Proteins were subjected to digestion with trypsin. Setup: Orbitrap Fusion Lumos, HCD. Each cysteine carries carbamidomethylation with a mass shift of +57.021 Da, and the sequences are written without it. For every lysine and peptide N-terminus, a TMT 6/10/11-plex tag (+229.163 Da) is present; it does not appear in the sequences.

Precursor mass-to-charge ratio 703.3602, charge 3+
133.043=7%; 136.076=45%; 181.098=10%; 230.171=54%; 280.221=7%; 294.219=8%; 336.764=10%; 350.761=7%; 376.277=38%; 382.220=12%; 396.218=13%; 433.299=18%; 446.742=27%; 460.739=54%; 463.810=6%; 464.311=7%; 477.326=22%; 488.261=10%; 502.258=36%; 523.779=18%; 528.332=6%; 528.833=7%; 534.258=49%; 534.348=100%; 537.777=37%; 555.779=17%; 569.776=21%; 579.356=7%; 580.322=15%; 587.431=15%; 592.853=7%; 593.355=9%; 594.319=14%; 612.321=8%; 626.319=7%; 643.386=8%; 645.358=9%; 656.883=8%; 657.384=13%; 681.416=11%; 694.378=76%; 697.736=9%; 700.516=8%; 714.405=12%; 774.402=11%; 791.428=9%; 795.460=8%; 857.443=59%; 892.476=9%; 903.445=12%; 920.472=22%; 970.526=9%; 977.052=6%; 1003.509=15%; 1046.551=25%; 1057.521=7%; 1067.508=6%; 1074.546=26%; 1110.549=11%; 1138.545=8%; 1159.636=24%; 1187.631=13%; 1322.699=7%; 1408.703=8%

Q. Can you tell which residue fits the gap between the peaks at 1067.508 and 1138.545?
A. A gap of 71.037 fits alanine (A), residue mass 71.037.

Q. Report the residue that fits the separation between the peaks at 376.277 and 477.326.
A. The match is threonine (T): gap 101.049, residue mass 101.048.

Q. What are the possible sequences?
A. RFEEEM[Oxidation]ALYCGTK
Reliability: very high

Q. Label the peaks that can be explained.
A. y1 (376.277), y2 (477.326), y3 (534.348), y4 (694.378), y5 (857.443), y6 (970.526), b4 (791.428), b4^2 (396.218), b5 (920.472), b5^2 (460.739), b6 (1067.508), b6^2 (534.258), b7 (1138.545), b7^2 (569.776), b8^2 (626.319), b3-17 (645.358), b4-17 (774.402), b5-17 (903.445), b6-64 (1003.509), b7-64 (1074.546), b8-64 (1187.631), a5 (892.476), a7 (1110.549), immonium C(cam) (133.043), immonium Y (136.076), cleaved tag (230.171)

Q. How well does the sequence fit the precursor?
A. The m/z calculates to 703.3567, so the error is +4.9 ppm.

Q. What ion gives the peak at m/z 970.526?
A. m/z 970.526 is labelled y6, which refers to the last 6 residues (LYCGTK), charge 1+.

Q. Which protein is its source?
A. Glutamine--scyllo-inositol transaminase (Dhaf_4493, B8FWJ6), residues 40 to 52.